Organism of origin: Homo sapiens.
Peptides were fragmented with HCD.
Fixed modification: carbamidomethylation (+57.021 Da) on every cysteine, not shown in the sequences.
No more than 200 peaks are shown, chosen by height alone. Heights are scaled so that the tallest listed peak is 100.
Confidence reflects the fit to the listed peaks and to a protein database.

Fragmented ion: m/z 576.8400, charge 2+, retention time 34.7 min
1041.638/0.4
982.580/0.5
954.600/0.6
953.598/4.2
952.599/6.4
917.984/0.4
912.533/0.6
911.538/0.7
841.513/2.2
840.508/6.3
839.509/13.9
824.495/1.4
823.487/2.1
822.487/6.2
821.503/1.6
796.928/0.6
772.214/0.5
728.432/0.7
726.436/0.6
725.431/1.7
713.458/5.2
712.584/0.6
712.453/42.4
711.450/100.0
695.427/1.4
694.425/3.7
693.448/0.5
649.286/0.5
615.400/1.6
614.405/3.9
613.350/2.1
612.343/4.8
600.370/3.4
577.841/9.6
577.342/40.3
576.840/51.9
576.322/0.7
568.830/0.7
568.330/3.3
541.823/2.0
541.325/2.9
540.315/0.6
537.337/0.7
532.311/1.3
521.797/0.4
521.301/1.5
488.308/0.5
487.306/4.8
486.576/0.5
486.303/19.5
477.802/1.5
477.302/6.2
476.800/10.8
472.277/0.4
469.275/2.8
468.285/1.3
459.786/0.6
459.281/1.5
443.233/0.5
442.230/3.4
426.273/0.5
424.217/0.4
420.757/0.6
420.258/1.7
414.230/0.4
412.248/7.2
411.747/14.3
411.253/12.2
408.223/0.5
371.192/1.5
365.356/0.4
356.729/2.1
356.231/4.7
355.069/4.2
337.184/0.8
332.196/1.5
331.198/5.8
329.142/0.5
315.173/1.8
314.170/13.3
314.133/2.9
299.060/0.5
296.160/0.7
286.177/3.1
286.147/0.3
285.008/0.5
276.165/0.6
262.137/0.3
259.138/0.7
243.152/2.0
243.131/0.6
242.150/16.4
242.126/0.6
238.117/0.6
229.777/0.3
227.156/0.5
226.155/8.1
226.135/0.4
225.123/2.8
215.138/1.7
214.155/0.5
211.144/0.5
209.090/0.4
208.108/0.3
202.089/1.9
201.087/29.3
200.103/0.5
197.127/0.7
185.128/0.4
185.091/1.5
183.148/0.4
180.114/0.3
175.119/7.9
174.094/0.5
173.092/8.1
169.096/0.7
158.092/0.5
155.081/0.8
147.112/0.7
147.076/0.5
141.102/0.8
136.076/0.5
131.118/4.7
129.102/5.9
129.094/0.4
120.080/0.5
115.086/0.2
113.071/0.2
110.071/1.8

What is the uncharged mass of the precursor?
From (m/z − 1.00728) × 2 we get 1151.665 Da.

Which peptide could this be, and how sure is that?
AEIQPKPLTR (prob. 99%)

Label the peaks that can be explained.
158.092 is y1-NH3, 173.092 is a2, 174.094 is a2 isotope, 175.119 is y1, 183.148 is internal PL-CO, 197.127 is internal LT-H2O, 201.087 is b2, 202.089 is b2 isotope, 211.144 is internal PL, 214.155 is internal IQ-CO, 215.138 is internal LT, 226.155 is internal PK, 227.156 is internal PK isotope, 242.150 is internal IQ, 243.152 is internal IQ isotope, 259.138 is y2-NH3, 276.165 is y2, 286.177 is a3, 296.160 is b3-H2O, 314.170 is b3, 315.173 is b3 isotope, 356.231 is y6 2+, 356.729 is y6 2+ isotope, 371.192 is internal EIQ, 411.253 is y7-H2O 2+, 411.747 is y7-NH3 2+, 412.248 is y7-NH3 2+ isotope, 420.258 is y7 2+, 420.757 is y7 2+ isotope, 424.217 is b4-H2O, 442.230 is b4, 443.233 is b4 isotope, 469.275 is y4-NH3, 476.800 is y8 2+, 477.302 is y8 2+ isotope, 477.802 is y8 2+ 2nd isotope, 486.303 is y4, 487.306 is y4 isotope, 488.308 is y4 2nd isotope, 532.311 is y9-H2O 2+, 537.337 is internal PKPLT, 541.325 is y9 2+, 541.823 is y9 2+ isotope, 568.330 is parent-NH3 2+, 568.830 is parent-NH3 2+ isotope, 576.840 is parent 2+, 577.342 is parent 2+ isotope, 577.841 is parent 2+ 2nd isotope, 694.425 is y6-NH3, 695.427 is y6-NH3 isotope, 711.450 is y6, 712.453 is y6 isotope, 713.458 is y6 2nd isotope, 821.503 is y7-H2O, 822.487 is y7-NH3, 823.487 is y7-NH3 isotope, 824.495 is y7-NH3 2nd isotope, 839.509 is y7, 840.508 is y7 isotope, 841.513 is y7 2nd isotope, 952.599 is y8, 953.598 is y8 isotope, 954.600 is y8 2nd isotope

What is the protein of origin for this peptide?
WD repeat and FYVE domain-containing protein 2 (WDFY2, Q96P53), residues 3 to 12.

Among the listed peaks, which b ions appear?
b2, b3 and b4.

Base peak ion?
The peak at m/z 711.450 is assigned to y6, which represents the last 6 residues (PKPLTR), charge 1+.

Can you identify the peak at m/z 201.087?
The identity of the m/z 201.087 peak is b2: the first 2 residues (AE), charge 1+.